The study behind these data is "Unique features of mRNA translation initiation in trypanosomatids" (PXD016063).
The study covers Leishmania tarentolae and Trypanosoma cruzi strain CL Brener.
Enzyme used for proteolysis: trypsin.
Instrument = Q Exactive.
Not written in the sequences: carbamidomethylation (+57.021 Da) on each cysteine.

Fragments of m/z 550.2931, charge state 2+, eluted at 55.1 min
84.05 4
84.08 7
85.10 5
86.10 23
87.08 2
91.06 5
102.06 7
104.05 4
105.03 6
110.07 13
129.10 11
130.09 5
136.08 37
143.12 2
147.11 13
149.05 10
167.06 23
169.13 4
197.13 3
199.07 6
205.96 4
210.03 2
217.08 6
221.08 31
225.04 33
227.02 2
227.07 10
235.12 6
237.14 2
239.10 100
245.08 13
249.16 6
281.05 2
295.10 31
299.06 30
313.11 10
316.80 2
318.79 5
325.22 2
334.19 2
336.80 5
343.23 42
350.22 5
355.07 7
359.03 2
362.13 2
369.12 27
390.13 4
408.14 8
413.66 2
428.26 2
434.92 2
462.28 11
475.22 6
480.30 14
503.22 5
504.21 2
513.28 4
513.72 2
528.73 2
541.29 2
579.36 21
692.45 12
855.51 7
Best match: EDYIVHPVK
Probability: 99%
Modified residues: none | Theoretical neutral mass: 1098.5710 Da | Precursor mass error: +0.6 ppm | Intensity explained: 42% | Residues the ladder does not order: E1-D2, P7-V8
Marked peaks: {"imm. E-H2O": 84.05, "imm. K-NH3": 84.08, "imm. L/I": 86.10, "a1+": 102.06, "imm. H": 110.07, "y1-H2O+": 129.10, "y1-NH3+": 130.09, "imm. Y": 136.08, "y1+": 147.11, "a2+": 217.08, "b2-H2O+": 227.07, "b2+": 245.08, "y3-H2O+": 325.22, "VHP internal": 334.19, "y3+": 343.23, "IVH internal": 350.22, "b3-H2O+": 390.13, "b3+": 408.14, "y7++": 428.26, "y4-H2O+": 462.28, "y4+": 480.30, "b4-H2O+": 503.22, "YIVH internal": 513.28, "precursor-H2O++": 541.29, "y5+": 579.36, "y6+": 692.45, "y7+": 855.51}